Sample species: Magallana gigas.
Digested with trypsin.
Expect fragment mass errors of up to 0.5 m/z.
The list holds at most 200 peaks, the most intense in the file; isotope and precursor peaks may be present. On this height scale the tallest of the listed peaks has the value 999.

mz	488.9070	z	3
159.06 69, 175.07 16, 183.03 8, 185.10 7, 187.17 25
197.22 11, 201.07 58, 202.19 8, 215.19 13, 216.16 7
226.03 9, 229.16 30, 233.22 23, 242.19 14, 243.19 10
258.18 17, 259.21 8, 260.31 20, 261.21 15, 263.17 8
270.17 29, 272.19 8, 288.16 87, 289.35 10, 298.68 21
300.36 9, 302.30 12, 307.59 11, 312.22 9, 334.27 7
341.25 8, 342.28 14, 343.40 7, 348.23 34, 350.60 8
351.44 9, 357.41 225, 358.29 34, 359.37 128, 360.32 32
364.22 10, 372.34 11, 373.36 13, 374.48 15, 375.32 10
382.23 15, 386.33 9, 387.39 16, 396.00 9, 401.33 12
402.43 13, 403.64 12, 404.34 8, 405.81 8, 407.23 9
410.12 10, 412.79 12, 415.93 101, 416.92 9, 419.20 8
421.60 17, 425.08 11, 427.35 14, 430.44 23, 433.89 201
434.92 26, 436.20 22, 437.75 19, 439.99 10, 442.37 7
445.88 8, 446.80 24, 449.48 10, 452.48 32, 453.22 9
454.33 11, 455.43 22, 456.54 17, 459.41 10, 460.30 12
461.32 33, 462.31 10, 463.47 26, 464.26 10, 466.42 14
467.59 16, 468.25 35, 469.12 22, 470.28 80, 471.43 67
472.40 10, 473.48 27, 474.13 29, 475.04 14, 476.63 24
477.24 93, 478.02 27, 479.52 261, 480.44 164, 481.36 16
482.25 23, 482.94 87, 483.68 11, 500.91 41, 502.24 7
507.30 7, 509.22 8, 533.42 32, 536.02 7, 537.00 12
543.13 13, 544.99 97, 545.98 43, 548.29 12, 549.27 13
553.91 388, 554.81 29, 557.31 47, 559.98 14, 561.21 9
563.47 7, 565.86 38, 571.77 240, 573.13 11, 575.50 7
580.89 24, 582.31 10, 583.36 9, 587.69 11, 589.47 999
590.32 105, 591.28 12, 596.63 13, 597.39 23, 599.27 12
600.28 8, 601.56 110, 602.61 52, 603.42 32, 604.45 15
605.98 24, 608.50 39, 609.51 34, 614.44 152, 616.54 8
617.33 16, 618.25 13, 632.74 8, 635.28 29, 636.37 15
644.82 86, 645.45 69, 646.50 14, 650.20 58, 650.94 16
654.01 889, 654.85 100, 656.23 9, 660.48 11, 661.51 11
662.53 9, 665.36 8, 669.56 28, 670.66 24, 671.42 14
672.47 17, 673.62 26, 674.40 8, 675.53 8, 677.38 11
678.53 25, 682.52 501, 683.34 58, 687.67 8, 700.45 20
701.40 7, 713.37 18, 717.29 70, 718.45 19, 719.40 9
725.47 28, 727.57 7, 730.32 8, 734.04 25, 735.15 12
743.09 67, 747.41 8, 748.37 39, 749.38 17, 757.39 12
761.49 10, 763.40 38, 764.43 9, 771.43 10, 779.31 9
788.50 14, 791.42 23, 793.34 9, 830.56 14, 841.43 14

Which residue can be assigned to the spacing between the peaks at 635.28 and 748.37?
Taking the difference yields 113.09, in agreement with leucine or isoleucine (L/I), residue mass 113.08.

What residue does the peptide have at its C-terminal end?
Arginine, symbol R.

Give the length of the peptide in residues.
The peptide is 13 residues long.

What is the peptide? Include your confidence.
1. TGEAEFINNEGKR (prob. 99%)

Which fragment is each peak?
717.29 y6, 415.93 y7 2+, 553.91 y9 2+, 589.47 y10 2+, 654.01 y11 2+, 682.52 y12 2+, 159.06 b2, 288.16 b3, 635.28 b6, 748.37 b7, 644.82 y11-H2O 2+, 470.28 b5-H2O, 359.37 y6 2+ or b4, 482.94 precursor-H2O 3+, 636.37 b6 13C, 718.45 y6 13C, 749.38 b7 13C

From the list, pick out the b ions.
b2, b3, b6 and b7.

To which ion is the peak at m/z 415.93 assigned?
The peak at m/z 415.93 is assigned to y7 2+, which represents the last 7 residues (INNEGKR), charge 2+.

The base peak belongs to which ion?
m/z 589.47 is assigned as y10 2+, that is, the last 10 residues (AEFINNEGKR), charge 2+.

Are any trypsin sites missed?
Number missed: 1, directly after K12.